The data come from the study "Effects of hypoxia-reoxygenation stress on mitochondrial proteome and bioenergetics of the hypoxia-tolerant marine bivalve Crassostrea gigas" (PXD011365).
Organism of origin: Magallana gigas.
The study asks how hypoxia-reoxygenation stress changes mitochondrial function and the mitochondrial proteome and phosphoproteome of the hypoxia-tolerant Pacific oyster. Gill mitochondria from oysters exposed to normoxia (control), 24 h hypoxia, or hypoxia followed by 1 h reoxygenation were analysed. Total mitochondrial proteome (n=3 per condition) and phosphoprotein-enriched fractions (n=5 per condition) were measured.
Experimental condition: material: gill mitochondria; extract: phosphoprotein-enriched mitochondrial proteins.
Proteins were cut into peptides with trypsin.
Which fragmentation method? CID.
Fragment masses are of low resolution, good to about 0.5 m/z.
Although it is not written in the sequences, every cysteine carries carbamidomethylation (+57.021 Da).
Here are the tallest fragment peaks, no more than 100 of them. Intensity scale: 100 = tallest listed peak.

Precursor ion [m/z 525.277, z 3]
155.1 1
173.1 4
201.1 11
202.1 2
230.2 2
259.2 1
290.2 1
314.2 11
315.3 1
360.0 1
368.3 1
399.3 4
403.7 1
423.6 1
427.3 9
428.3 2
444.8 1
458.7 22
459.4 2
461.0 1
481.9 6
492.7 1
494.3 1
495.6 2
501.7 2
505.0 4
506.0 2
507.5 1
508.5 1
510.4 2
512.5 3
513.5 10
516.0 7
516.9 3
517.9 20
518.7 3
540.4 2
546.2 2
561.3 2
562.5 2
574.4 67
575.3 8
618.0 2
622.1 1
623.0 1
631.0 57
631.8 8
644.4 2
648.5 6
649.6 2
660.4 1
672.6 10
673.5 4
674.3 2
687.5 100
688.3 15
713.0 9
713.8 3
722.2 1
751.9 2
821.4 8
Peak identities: 648.5 -> y5, 517.9 -> y9++, 574.4 -> y10++ +L, 631.0 -> y11++ +I, 687.5 -> y12++ +L, 458.7 -> y12+++, 201.1 -> b2 +AE, 314.2 -> b3 +L, 427.3 -> b4 +I, 540.4 -> b5 +L, 821.4 -> b8-H2O, 173.1 -> a2, 399.3 -> a4, 428.3 -> b4 13C, 649.6 -> y5 13C
Candidates: {"AELILNNASTKEDR": "99%"}
Calculated mass: 1572.8107 Da
Bonds covered: 5 of 13
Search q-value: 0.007
Order not shown by the fragments: A1-E2, N6-S9, T10-R14